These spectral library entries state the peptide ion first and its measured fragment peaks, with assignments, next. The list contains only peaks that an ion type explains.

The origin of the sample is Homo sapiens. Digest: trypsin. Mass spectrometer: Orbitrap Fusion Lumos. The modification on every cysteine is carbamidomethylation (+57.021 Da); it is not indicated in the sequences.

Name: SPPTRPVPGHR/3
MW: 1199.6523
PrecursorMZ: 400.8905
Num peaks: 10
110.071 5 H immonium
157.097 46 a(2)+
175.118 18 y(1)+
185.092 7 b(2)+
460.263 8 y(8)++
466.252 11 y(4)+
499.785 10 y(9)-H2O++
500.280 11 y(9)-NH3++
508.790 100 y(9)++
662.377 17 y(6)+
Reliability: very strong, 99%